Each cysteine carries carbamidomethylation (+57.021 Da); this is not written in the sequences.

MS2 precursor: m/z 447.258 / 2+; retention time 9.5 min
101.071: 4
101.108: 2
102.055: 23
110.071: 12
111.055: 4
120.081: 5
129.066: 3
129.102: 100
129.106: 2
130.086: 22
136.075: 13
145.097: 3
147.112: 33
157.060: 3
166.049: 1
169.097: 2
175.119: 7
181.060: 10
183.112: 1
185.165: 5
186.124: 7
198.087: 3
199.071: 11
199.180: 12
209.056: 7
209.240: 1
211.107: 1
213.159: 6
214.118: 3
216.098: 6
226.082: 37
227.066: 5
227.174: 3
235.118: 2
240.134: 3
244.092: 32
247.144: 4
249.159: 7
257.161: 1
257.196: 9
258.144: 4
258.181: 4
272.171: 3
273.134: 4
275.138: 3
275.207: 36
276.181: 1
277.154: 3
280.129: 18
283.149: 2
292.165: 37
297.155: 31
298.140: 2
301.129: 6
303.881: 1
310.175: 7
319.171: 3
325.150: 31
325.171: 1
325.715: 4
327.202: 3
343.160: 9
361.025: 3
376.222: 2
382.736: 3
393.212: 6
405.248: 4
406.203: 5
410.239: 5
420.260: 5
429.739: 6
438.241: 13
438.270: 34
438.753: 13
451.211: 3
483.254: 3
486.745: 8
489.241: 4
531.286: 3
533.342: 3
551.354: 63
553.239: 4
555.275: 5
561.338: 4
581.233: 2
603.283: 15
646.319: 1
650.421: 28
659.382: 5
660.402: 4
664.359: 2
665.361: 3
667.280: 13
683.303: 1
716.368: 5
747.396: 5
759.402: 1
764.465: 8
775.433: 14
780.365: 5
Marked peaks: 147.112 (y1 +K), 275.207 (y2 +K), 438.270 (y3 +Y), 551.354 (y4 +L), 276.181 (y4 2+), 650.421 (y5 +V), 325.715 (y5 2+), 764.465 (y6 +N), 382.736 (y6 2+), 244.092 (b2 +EN), 343.160 (b3 +V), 747.396 (b6 +LYK), 129.102 (y1-H2O), 130.086 (y1-NH3), 257.196 (y2-H2O), 258.181 (y2-NH3), 420.260 (y3-H2O), 533.342 (y4-H2O), 226.082 (b2-H2O), 227.066 (b2-NH3), 325.150 (b3-H2O), 102.055 (a1), 216.098 (a2), 185.165 (int. VL-CO), 186.124 (int. NV-CO), 213.159 (int. VL), 214.118 (int. NV), 249.159 (int. LY-CO), 277.154 (int. LY), 292.165 (int. YK), 327.202 (int. NVL), 376.222 (int. VLY), 405.248 (int. LYK), 101.108 (immonium K), 136.075 (immonium Y)
Suggested sequence: ENVLYKK
Match confidence: 99%
Could also be: nothing close
Formula: C41H68N10O12; Calculated mass: 892.5018 Da; Matched intensity: 63%; Bond coverage: 6 of 6; Species: Homo sapiens

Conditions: The sample was sourced from Homo sapiens. Recorded for this sample: material: right atrium biopsy; clinical group: mitral valve regurgitation; fraction: 8. Digested with trypsin. These are HCD spectra acquired on Q Exactive.